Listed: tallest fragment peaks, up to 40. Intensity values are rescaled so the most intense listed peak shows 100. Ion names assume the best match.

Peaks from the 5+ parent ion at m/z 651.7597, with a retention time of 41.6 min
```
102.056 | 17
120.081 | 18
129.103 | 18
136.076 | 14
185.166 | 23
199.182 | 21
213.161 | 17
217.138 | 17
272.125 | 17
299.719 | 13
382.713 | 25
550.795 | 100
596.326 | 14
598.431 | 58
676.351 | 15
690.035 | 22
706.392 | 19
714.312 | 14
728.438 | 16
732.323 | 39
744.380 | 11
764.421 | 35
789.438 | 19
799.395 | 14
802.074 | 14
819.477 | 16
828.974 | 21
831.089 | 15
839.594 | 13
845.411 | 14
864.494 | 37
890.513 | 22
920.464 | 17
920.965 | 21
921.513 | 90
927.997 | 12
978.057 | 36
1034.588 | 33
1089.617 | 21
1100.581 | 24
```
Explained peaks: 102.056: immonium E; 120.081: immonium F; 129.103: y1-H2O; 217.138: a2; 272.125: int DGV; 299.719: y5(2+); 598.431: y5; 714.312: b7-H2O; 728.438: y13(2+); 732.323: b7; 828.974: y15(2+); 845.411: b8; 864.494: y16(2+); 921.513: y17(2+); 978.057: y18(2+)
Top hit: MLETAGEIADGVLINASNPKDFEAAVPLIKK, probability 90%
Modified residues: none
Theoretical neutral mass: 3253.7268 Da
Precursor error: +10.8 ppm
Bond coverage: 8 of 30
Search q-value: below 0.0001
Source protein: 5,10-methylenetetrahydromethanopterin reductase (mer, Q6M159)
Location: 155-185
Organism: Methanococcus maripaludis
Observed mass: 3253.762 Da
Order not fixed by the main ion series: M1-E7, A9-L13, S17-N18, P19-V26, P27-K31
Another precursor seems to contribute: LVAQALFELAAR [z=2] - 213.161: b2; 706.392: y6; 819.477: y7; 890.513: y8; 1089.617: y10

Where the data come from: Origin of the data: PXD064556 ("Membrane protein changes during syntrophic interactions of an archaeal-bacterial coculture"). The study covers Nitratidesulfovibrio vulgaris str. Hildenborough and Methanococcus maripaludis S2. Conditions of this sample: material: whole cells; medium: CCMA medium, anaerobic, 37 °C; time: stationary phase. Enzymatic digestion was performed using trypsin. Tandem mass spectra were obtained on Orbitrap Exploris 480 by means of HCD fragmentation.